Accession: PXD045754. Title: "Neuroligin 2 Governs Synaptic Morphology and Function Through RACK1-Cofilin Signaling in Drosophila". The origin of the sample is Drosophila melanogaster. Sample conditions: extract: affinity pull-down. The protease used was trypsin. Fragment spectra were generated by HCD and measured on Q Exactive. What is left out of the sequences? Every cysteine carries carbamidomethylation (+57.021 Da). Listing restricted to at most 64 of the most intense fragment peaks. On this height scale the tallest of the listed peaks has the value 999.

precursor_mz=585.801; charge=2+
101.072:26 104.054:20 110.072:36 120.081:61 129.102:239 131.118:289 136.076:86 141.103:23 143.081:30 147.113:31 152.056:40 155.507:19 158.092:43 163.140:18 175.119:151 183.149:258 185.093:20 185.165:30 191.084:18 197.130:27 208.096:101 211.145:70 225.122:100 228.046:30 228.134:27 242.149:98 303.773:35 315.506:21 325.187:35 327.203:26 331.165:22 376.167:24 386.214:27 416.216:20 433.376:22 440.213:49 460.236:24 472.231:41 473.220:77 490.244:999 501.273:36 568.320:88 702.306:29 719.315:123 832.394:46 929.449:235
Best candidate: LQPINDPSMR
Confidence in the match: 99%
Modified residues: none; Calculated mass: 1169.5863 Da; Share of listed intensity explained: 63%; Bond coverage: 5 of 9; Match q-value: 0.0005; Residues whose order the peaks leave open: L1-Q2, N5-D6, P7-M9
Fragment matches: 101.072 immonium Q, 104.054 immonium M, 158.092 y1-17, 175.119 y1, 183.149 internal PI-28, 185.093 internal PS, 211.145 internal PI, 225.122 b2-17, 228.134 internal IN, 242.149 b2, 325.187 internal PIN, 376.167 y3-17, 440.213 internal PIND, 472.231 y4-18, 473.220 y4-17, 490.244 y4, 719.315 y6, 832.394 y7, 929.449 y8